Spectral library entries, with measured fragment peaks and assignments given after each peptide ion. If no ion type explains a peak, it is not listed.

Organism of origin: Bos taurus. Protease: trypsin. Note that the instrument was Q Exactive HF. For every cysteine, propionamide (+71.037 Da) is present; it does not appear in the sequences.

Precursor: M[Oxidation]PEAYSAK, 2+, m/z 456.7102
424.710=100 (parent-CH4SO++)
147.113=44 (y1)
129.102=39 (y1-H2O)
70.065=39 (immonium P)
84.081=34 (immonium K-NH3)
130.086=24 (y1-NH3)
383.190=23 (y7++)
468.244=13 (y4)
448.202=13 (parent-NH3++)
136.076=13 (immonium Y)
305.181=12 (y3)
668.321=11 (y6)
765.369=10 (y7)
702.304=9 (b7-CH4SO)
101.107=9 (immonium K)
102.055=9 (immonium E)
218.148=9 (y2)
447.703=8 (parent-H2O++)
Estimated probability: 99%

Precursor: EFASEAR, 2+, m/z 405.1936
462.230=100 (y4)
533.266=96 (y5)
246.156=65 (y2)
120.081=57 (immonium F)
249.123=51 (a2)
175.119=48 (y1)
375.196=38 (y3)
102.055=28 (a1)
259.107=23 (b2-H2O)
84.045=19 (immonium E-H2O)
158.091=13 (y1-NH3)
112.087=12 (immonium R-NH3)
277.115=10 (b2)
Estimated probability: 98%